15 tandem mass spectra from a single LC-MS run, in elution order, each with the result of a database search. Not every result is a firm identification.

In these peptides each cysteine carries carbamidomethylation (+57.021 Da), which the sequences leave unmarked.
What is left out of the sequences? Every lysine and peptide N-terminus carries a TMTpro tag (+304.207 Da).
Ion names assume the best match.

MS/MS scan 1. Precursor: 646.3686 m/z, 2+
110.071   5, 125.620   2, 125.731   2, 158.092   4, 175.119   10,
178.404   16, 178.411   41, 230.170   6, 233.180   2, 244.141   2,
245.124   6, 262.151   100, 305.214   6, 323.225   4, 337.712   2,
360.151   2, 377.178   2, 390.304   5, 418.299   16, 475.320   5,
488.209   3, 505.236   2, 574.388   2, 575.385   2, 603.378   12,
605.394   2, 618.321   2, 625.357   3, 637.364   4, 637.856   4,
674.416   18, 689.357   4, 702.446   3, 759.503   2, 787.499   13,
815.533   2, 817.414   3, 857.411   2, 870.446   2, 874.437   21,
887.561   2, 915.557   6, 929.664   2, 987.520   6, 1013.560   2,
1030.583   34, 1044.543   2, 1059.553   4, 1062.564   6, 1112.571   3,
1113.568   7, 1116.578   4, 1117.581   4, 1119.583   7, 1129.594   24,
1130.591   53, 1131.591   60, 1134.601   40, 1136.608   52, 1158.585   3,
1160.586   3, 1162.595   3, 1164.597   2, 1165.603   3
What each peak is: y1 175.119 | y2 262.151 | y3 377.178 | y4 505.236 | y5 618.321 | y6 689.357 | y7 817.414 | y8 874.437 | b1 418.299 | b2 475.320 | b3 603.378 | b4 674.416 | b5 787.499 | b6 915.557 | b7 1030.583 | y1-NH3 158.092 | y2-H2O 244.141 | y2-NH3 245.124 | y3-NH3 360.151 | y4-NH3 488.209 | y8-NH3 857.411 | b7-NH3 1013.560 | a1 390.304 | a3 575.385 | a5 759.503 | a6 887.561 | precursor-H2O²⁺ 637.364 | precursor-NH3²⁺ 637.856 | cleaved tag 305.214
Suggested sequence: LGQALQDSR 99%
PTMs: only the fixed ones; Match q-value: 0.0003

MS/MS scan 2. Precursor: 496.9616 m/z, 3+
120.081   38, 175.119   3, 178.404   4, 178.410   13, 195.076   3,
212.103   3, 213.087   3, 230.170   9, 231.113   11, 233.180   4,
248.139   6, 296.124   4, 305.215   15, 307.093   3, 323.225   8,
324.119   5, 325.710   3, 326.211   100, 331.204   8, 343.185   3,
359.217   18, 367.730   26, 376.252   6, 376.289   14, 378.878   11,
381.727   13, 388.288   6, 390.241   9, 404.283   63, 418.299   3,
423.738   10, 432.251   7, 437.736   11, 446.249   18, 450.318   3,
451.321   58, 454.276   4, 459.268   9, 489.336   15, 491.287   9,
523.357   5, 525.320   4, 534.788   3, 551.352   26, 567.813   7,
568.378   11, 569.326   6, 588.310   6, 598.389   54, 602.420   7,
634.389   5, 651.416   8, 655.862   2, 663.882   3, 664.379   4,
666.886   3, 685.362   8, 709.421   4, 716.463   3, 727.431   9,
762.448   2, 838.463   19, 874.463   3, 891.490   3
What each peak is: y1 175.119 | y5 459.268 | y6 588.310 | y7 685.362 | y7²⁺ 343.185 | b1 376.252 | b2 489.336 | b3 602.420 | b4 716.463 | cleaved tag 305.215
Suggested sequence: ALINSPEGAVGR with an M+1 precursor 85% or another sequence or form 15%
PTMs: only the fixed ones; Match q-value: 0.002

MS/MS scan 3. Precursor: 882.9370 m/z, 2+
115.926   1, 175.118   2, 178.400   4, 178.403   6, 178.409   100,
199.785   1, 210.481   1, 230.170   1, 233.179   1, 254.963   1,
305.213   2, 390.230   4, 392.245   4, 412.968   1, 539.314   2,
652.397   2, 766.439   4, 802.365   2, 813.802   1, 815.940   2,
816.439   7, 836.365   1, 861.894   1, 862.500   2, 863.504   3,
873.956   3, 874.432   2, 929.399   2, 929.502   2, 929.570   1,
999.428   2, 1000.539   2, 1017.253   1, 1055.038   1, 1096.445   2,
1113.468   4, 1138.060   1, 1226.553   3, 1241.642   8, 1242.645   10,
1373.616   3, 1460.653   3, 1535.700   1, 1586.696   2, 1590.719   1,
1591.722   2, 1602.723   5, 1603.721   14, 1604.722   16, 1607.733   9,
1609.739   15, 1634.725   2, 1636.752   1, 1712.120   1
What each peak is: y1 175.118 | y7 836.365 | y8 999.428 | y9 1113.468 | y10 1226.553 | y11 1373.616 | b1 392.245 | b2 539.314 | b3 652.397 | b4 766.439 | b5 929.502 | b6 1000.539 | y9-NH3 1096.445 | cleaved tag 305.213
Suggested sequence: SFLNYAQSSQCR 90%
PTMs: only the fixed ones; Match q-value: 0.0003

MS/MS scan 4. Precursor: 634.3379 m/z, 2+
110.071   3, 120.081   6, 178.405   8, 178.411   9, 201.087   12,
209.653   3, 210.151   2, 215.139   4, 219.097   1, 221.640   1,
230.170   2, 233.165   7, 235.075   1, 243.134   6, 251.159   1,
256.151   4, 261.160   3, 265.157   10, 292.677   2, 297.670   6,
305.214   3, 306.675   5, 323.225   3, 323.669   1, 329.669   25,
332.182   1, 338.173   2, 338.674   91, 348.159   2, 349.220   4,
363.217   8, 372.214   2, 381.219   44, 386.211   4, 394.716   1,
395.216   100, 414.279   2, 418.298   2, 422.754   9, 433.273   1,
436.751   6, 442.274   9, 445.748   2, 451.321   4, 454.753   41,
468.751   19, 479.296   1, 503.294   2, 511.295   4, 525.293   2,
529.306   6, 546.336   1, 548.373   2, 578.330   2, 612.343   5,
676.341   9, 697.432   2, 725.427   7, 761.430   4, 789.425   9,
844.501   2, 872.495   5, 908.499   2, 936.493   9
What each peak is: y2 219.097 | y3 332.182 | b1 442.274 | b2 529.306 | b3 676.341 | b4 789.425 | b4²⁺ 395.216 | b5 936.493 | b5²⁺ 468.751 | b6²⁺ 525.293 | y2-H2O 201.087 | b2-H2O 511.295 | b3-CH4SO 612.343 | b4-CH4SO 725.427 | b4-H2O²⁺ 386.211 | b5-CH4SO 872.495 | a1 414.279 | a4 761.430 | a5 908.499 | internal-SM(+15.99)L 348.159 | imm. H 110.071 | imm. F 120.081 | cleaved tag 305.214
Suggested sequence: HSM(+15.99)LFIEA 99%
PTMs: oxidation on M3; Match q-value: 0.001

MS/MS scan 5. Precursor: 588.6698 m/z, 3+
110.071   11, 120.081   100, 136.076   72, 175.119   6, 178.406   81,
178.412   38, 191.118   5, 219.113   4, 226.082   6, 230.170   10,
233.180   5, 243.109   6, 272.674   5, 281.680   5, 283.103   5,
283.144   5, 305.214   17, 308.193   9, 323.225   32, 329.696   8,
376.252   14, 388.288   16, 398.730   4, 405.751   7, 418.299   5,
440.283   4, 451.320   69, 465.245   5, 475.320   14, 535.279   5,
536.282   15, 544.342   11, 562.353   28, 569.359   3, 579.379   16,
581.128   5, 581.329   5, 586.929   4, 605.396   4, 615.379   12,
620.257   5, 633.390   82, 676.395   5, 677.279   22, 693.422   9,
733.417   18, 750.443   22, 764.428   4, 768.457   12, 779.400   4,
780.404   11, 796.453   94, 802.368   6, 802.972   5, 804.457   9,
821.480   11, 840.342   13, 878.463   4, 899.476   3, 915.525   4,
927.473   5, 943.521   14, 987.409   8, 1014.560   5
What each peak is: y1 451.320 | y2 579.379 | y3 693.422 | y4 750.443 | y5 821.480 | b1 376.252 | b2 475.320 | b3 562.353 | b4 633.390 | b5 796.453 | b6 943.521 | b7 1014.560 | y2-NH3²⁺ 281.680 | y3-NH3 676.395 | y4-NH3 733.417 | y5-NH3 804.457 | b3-H2O 544.342 | b4-H2O 615.379 | a4 605.396 | a5 768.457 | a6 915.525 | internal-FA-CO 191.118 | internal-FA 219.113 | internal-NQ 243.109 | imm. F 120.081 | imm. Y 136.076 | cleaved tag 305.214
Suggested sequence: AVSAYFAGNQK 99%
PTMs: only the fixed ones; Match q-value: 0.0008

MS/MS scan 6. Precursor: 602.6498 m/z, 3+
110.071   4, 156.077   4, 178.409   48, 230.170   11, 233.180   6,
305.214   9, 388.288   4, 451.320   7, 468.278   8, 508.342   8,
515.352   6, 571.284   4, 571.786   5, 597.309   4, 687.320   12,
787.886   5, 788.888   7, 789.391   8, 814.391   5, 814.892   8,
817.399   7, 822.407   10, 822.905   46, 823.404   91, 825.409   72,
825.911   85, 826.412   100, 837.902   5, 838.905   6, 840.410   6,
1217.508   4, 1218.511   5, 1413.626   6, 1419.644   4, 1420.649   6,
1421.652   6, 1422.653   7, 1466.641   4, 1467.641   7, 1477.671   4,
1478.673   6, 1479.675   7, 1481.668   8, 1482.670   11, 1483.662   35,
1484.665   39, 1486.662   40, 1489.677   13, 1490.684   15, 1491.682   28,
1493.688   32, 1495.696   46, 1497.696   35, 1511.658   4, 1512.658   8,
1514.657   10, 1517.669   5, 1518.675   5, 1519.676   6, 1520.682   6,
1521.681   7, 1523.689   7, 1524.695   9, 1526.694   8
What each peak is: none
Suggested sequence: no confident match

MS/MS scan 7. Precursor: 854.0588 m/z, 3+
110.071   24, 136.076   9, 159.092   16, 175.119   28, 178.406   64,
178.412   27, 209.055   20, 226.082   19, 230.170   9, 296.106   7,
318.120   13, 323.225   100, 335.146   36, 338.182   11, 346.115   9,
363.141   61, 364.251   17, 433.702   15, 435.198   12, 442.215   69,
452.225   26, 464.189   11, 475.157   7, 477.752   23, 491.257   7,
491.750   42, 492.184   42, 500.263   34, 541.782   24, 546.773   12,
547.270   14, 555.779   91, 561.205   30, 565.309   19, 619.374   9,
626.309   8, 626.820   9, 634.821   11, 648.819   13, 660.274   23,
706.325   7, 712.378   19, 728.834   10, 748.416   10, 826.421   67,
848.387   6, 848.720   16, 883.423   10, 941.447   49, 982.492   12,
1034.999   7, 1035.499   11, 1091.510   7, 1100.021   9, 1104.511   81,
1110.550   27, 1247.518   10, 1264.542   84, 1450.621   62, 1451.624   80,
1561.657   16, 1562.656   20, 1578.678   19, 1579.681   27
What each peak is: y1 175.119 | y2 338.182 | y3 452.225 | y4 565.309 | y5 712.378 | y6 826.421 | y7 941.447 | y8 1104.511 | y9 1264.542 | y10 1450.621 | y11 1578.678 | b5 883.423 | b5²⁺ 442.215 | b6 982.492 | b6²⁺ 491.750 | b7 1110.550 | b7²⁺ 555.779 | b8²⁺ 648.819 | b9²⁺ 728.834 | y3-NH3 435.198 | y9-NH3 1247.518 | y11-NH3 1561.657 | b5-NH3²⁺ 433.702 | b7-H2O²⁺ 546.773 | b7-NH3²⁺ 547.270 | precursor-NH3³⁺ 848.387 | imm. H 110.071 | imm. Y 136.076 | imm. W 159.092 | precursor-NH3³⁺ isotope 848.720 | y10 isotope 1451.624 | y11-NH3 isotope 1562.656 | y11 isotope 1579.681
Suggested sequence: QN(-17.03)HESVQWCYDNFINYR 45% or Q(-17.03)NHESVQWCYDNFINYR 25% or another sequence or form 30%
Same sequence; the site is what is uncertain.

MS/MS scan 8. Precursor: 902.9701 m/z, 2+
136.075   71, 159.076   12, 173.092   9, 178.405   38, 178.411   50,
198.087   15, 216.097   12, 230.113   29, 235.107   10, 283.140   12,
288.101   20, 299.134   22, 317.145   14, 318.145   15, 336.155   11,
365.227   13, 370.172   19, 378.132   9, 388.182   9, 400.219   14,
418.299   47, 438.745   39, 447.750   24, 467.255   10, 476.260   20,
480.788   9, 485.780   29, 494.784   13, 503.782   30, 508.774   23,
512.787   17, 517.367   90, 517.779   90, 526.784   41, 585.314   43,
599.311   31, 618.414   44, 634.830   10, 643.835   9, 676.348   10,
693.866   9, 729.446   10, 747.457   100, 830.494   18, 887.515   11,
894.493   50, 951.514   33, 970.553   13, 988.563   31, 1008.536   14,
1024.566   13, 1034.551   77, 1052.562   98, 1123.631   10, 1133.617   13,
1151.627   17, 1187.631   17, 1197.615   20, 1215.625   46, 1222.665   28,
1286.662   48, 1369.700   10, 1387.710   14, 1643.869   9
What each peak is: b1 418.299 | b2 517.367 | b3 618.414 | b4 747.457 | b5 894.493 | b6 951.514 | b7 1052.562 | b8 1215.625 | b9 1286.662 | b10 1387.710 | y4-H2O 400.219 | b4-H2O 729.446 | b5-CH4SO 830.494 | b6-CH4SO 887.515 | b7-CH4SO 988.563 | b7-H2O 1034.551 | b8-CH4SO 1151.627 | b8-H2O 1197.615 | b9-CH4SO 1222.665 | b10-H2O 1369.700 | a7 1024.566 | a8 1187.631 | internal-GT 159.076 | internal-AT 173.092 | internal-QS-H2O 198.087 | internal-QS 216.097 | internal-TQ 230.113 | internal-YA 235.107 | internal-TQS-H2O 299.134 | internal-TQS 317.145 | internal-TYA-H2O 318.145 | internal-TYA 336.155 | internal-TEM(+15.99) 378.132 | internal-ATQS 388.182 | imm. Y 136.075
Suggested sequence: LVTEM(+15.99)GTYATQSAL 99%
PTMs: oxidation on M5; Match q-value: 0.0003

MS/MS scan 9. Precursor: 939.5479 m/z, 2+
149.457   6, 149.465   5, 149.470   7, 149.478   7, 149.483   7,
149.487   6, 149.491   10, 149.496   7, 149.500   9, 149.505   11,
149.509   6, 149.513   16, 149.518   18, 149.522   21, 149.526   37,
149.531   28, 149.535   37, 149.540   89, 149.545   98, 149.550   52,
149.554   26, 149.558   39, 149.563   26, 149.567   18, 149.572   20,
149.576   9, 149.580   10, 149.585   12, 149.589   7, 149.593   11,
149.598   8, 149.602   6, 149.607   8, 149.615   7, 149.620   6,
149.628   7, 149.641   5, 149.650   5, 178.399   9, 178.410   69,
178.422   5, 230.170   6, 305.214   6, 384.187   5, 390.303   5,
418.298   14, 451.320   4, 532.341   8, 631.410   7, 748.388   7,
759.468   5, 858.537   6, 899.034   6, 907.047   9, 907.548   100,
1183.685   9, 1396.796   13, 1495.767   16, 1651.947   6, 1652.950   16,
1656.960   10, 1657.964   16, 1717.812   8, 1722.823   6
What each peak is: b1 418.298 | b2 532.341 | b3 631.410 | b4 759.468 | b5 858.537 | a1 390.303 | precursor-CH4SO²⁺ 907.047 | cleaved tag 305.214 | precursor-CH4SO²⁺ isotope 907.548
Suggested sequence: LNVQVTSTPVIVM(+15.99)R with an M+1 precursor 45% or another sequence or form 55%

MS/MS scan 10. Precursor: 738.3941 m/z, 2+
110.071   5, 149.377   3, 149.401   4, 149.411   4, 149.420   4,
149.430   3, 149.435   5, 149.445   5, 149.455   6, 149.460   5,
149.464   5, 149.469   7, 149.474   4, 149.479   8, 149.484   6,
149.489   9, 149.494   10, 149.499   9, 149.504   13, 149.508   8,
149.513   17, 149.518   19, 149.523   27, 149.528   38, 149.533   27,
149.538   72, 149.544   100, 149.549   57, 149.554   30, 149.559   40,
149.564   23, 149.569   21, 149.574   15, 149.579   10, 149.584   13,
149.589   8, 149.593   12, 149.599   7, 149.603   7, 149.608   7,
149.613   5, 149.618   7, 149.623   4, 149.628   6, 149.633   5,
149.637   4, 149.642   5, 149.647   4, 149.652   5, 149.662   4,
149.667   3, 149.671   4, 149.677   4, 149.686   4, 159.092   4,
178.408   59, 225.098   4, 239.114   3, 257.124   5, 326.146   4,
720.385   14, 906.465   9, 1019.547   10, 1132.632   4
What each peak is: y2 257.124 | b4 720.385 | b5 906.465 | b6 1019.547 | b7 1132.632 | y2-H2O 239.114 | y3-H2O 326.146 | imm. H 110.071 | imm. W 159.092
Suggested sequence: NTAEWLLSHT 65% or another sequence or form 35%

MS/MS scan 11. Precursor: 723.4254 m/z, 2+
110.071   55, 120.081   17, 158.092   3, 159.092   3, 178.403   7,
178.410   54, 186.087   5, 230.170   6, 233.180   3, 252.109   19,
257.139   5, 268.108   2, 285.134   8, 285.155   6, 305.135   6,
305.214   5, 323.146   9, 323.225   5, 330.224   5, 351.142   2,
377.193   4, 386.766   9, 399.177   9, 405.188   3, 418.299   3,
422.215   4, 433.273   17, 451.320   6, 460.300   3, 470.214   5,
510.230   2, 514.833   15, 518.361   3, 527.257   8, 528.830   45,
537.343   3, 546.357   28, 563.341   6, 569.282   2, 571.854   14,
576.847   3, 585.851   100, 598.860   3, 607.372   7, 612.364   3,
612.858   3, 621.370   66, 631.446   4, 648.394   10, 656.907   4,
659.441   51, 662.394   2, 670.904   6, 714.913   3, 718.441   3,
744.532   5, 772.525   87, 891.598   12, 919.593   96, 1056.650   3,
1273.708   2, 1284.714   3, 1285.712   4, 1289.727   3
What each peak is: y5 527.257 | b1 433.273 | b2 546.357 | b3 659.441 | b4 772.525 | b5 919.593 | b6 1056.650 | b6²⁺ 528.830 | b7²⁺ 585.851 | b8²⁺ 621.370 | b9²⁺ 670.904 | y5-NH3 510.230 | b7-H2O²⁺ 576.847 | b8-H2O²⁺ 612.364 | b8-NH3²⁺ 612.858 | b9-NH3²⁺ 662.394 | a2 518.361 | a3 631.446 | a4 744.532 | a5 891.598 | precursor-NH3²⁺ 714.913 | internal-NA-CO 158.092 | internal-NA 186.087 | internal-HN 252.109 | internal-FH-CO 257.139 | internal-FH 285.134 | internal-NAV 285.155 | internal-HNA 323.146 | internal-FHN 399.177 | internal-HNAV 422.215 | internal-FHNA 470.214 | imm. H 110.071 | imm. F 120.081 | cleaved tag 305.214
Suggested sequence: QLLLFHNAVS 99%
PTMs: only the fixed ones; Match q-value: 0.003

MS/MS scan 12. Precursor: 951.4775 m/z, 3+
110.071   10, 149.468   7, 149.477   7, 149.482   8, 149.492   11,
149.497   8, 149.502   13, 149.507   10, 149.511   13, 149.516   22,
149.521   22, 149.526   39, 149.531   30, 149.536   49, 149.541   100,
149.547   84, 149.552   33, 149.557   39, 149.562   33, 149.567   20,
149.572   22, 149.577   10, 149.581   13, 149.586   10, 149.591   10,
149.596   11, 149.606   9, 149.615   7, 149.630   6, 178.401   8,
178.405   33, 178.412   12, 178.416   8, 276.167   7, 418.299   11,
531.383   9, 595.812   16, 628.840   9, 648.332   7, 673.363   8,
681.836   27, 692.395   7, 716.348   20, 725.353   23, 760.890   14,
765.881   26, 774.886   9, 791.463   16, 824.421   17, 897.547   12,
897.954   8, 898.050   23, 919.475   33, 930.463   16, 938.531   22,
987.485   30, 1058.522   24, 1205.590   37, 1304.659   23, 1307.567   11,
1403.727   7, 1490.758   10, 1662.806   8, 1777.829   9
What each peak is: y2 276.167 | y9 930.463 | y10 987.485 | y11 1058.522 | y12 1205.590 | y13 1304.659 | y14 1403.727 | y15 1490.758 | y17 1662.806 | y18 1777.829 | b3 692.395 | b4 791.463 | b5 938.531 | b7²⁺ 595.812 | b9²⁺ 681.836 | b10²⁺ 725.353 | b11²⁺ 774.886 | b12²⁺ 824.421 | b13²⁺ 897.954 | b10-H2O²⁺ 716.348 | b11-H2O²⁺ 765.881 | imm. H 110.071
Suggested sequence: Q(-17.03)YLVFHDGDSVVFAGPAGNSVETR 70% or another sequence or form 30%

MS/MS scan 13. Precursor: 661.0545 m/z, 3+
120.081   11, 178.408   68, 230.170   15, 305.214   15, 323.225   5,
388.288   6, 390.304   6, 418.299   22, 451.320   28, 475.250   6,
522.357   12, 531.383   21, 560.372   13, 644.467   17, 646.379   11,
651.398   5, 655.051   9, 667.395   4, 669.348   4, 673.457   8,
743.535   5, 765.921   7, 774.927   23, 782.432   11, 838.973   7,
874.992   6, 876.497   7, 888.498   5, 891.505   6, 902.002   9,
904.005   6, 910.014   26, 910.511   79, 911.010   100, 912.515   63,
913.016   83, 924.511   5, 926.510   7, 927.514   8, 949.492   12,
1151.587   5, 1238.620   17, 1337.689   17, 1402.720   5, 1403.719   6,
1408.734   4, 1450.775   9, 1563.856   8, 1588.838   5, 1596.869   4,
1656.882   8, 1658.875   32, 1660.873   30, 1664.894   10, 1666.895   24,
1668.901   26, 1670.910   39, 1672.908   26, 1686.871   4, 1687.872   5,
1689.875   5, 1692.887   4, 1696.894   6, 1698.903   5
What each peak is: y1 451.320 | y5 949.492 | y5²⁺ 475.250 | y7 1151.587 | y8 1238.620 | y9 1337.689 | y9²⁺ 669.348 | y10 1450.775 | y11 1563.856 | y11²⁺ 782.432 | b1 418.299 | b2 531.383 | b3 644.467 | b4 743.535 | a1 390.304 | precursor-H2O³⁺ 655.051 | cleaved tag 305.214
Suggested sequence: LLIVSTTPYSEK with a sodium ion in place of a proton (+21.982 Da) (unlocalised) 90%

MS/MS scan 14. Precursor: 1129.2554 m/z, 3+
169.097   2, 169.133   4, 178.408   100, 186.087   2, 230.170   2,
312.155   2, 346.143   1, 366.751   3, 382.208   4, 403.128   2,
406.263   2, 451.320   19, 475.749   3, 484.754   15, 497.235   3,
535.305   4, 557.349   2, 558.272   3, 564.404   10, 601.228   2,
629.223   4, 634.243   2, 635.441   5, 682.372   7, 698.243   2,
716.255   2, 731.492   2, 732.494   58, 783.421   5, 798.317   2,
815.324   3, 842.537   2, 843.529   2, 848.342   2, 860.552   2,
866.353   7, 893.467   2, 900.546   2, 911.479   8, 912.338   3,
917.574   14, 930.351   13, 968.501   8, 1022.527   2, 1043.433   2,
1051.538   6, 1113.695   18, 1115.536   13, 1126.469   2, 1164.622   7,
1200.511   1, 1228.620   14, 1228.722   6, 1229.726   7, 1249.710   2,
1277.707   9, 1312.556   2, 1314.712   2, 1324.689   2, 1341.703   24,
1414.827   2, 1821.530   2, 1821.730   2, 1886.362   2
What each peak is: y1 451.320 | y2 564.404 | y3 635.441 | y4 732.494 | y4²⁺ 366.751 | y5 860.552 | y6 917.574 | y8 1113.695 | y8²⁺ 557.349 | y9 1228.722 | y11 1414.827 | b1 406.263 | b2 535.305 | b3 682.372 | b4 783.421 | b5 911.479 | b6 968.501 | b7 1115.536 | b8 1228.620 | b9 1341.703 | y5-NH3 843.529 | y6-NH3 900.546 | b5-H2O 893.467 | b7-CH4SO 1051.538 | b8-CH4SO 1164.622 | b9-CH4SO 1277.707 | b9-NH3 1324.689 | internal-PA 169.097 | internal-QG 186.087 | internal-VDP 312.155 | internal-PVGQ 382.208 | y9 isotope 1229.726
Suggested sequence: TEFTQGM(+15.99)ILPTMN(+0.98)GESVDPVGQPALK 90%
PTMs: oxidation on M7 and deamidation on N13

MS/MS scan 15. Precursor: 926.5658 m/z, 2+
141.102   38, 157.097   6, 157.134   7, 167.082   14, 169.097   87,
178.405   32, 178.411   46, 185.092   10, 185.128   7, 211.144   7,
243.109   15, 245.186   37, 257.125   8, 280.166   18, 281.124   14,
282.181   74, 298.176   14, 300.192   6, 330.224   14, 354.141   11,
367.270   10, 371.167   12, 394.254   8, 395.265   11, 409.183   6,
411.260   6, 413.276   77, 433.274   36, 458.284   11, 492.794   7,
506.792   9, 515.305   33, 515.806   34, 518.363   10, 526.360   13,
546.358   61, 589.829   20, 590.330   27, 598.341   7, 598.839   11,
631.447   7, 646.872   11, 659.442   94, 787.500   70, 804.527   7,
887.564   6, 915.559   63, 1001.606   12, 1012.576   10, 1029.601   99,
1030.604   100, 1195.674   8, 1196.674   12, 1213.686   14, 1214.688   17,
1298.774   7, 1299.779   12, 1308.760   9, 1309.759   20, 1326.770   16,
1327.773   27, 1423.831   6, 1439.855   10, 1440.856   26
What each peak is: y2 245.186 | y4 413.276 | y5 526.360 | b1 433.274 | b2 546.358 | b3 659.442 | b4 787.500 | b5 915.559 | b6 1029.601 | b8 1213.686 | b9 1326.770 | b10 1439.855 | y4-H2O 395.265 | b6-NH3 1012.576 | b8-H2O 1195.674 | b9-H2O 1308.760 | a2 518.363 | a3 631.447 | a5 887.564 | a6 1001.606 | a9 1298.774 | internal-PA-CO 141.102 | internal-PS-CO 157.097 | internal-AL-CO 157.134 | internal-PS-H2O 167.082 | internal-PA 169.097 | internal-PS 185.092 | internal-AL 185.128 | internal-LP 211.144 | internal-QN 243.109 | internal-QQ 257.125 | internal-PSL-H2O 280.166 | internal-LPA 282.181 | internal-PSL 298.176 | internal-QQN 371.167 | internal-PSLL 411.260 | b6 isotope 1030.604 | b8 isotope 1214.688 | a9 isotope 1299.779
Suggested sequence: QIIQQNPSLLPALL 99%
PTMs: only the fixed ones; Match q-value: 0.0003

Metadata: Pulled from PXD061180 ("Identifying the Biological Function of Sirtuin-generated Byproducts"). Species of origin: Homo sapiens. Experimental condition: strain: HCT116; material: cell lysate; extract: soluble fraction after 48-58 °C heat gradient; multiplexed treatments: water control, O-acetyl-ADP-ribose, ADP-ribose, nicotinamide, NAD, AMP (1 mM each). Cleavage enzyme: trypsin. Note that the data were acquired on Orbitrap Fusion Lumos with HCD fragmentation.